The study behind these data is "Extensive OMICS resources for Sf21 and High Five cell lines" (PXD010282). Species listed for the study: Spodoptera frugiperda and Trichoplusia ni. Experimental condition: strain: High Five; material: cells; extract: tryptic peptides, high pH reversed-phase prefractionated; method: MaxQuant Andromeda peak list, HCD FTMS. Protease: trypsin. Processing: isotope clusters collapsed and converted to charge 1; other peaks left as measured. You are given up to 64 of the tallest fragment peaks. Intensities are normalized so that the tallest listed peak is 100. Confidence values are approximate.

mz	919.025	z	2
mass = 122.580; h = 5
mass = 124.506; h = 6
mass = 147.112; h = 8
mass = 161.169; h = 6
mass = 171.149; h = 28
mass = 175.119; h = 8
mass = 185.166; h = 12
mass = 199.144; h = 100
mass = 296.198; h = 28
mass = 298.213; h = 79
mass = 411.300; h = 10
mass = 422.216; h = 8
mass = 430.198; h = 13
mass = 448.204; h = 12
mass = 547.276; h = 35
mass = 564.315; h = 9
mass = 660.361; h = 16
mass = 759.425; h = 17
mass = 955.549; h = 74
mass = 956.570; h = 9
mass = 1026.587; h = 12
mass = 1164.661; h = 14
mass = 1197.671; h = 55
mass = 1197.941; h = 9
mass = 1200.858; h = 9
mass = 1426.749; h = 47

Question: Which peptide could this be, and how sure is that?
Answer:
* VVVITQGNAPVVLVEN(deam)GK	95%

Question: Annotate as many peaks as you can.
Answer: 147.112 is y1, 171.149 is a2, 199.144 is b2, 296.198 is int(PVV), 298.213 is b3, 411.300 is b4, 430.198 is y4-H2O, 448.204 is y4, 547.276 is y5, 660.361 is y6, 759.425 is y7, 955.549 is y9, 1026.587 is y10, 1197.671 is y12, 1426.749 is y14

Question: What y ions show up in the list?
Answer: y1, y4, y5, y6, y7, y9, y10, y12 and y14.

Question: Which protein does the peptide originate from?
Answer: Adenosine kinase (LOC113503681, A0A7E5WMF2, Trichoplusia ni), residues 287 to 304.

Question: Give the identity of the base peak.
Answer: m/z 199.144 corresponds to b2, i.e. the first 2 residues (VV), charge 1+.